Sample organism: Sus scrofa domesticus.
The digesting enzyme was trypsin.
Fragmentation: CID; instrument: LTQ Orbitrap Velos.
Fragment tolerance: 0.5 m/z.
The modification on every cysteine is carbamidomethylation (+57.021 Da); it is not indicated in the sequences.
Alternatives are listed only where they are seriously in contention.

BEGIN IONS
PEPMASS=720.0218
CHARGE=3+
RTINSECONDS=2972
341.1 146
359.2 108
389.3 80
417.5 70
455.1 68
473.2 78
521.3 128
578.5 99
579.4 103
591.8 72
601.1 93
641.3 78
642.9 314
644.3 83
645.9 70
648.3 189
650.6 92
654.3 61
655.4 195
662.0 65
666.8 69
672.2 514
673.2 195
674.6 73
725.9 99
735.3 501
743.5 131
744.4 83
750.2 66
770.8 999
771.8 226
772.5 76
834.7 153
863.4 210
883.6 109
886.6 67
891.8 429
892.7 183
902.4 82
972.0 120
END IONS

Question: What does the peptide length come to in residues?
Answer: Peptide length = 19 residues.

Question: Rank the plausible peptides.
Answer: ESCGGQAAIENPNLCLRLR - almost certain

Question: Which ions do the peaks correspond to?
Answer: 359.2 b3-H2O+ or y5++ | 521.3 y8++ | 578.5 y9++ | 601.1 b6-H2O+ | 642.9 y10++ | 648.3 y17+++ | 672.2 b7-H2O+ | 673.2 b7-H2O+ 13C | 735.3 y12++ | 770.8 y13++ | 834.7 y14++ | 863.4 y15++ | 891.8 y16++